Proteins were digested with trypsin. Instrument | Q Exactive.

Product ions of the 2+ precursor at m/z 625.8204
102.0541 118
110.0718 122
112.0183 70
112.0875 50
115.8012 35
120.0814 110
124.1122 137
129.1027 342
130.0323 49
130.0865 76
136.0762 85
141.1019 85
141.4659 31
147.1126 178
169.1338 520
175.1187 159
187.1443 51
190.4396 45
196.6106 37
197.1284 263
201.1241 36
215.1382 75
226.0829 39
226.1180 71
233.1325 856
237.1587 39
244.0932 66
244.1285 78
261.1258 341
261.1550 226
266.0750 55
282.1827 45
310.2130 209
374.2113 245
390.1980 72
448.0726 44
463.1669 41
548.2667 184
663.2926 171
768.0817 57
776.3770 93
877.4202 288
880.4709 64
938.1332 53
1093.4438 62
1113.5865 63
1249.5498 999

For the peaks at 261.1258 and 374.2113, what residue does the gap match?
A gap of 113.0855 fits leucine or isoleucine (L/I), residue mass 113.0841.

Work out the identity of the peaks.
147.1126 [y(1)]; 261.1550 [y(2)]; 390.1980 [y(3)]; 548.2667 [y(5)]; 663.2926 [y(6)]; 776.3770 [y(7)]; 877.4202 [y(8)]; 261.1258 [b(2)]; 374.2113 [b(3)]; 129.1027 [y(1)-H2O]; 130.0865 [y(1)-NH3]; 244.1285 [y(2)-NH3]; 197.1284 [b(2)-CH4SO]; 310.2130 [b(3)-CH4SO]; 233.1325 [a(2)]; 102.0541 [imm(E)]

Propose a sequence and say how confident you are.
M(ox)LLTLDGTENK 99%

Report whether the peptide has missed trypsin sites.
Zero missed sites.

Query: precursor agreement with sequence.
The m/z should be 625.8185 in theory, so the error is +3.1 ppm.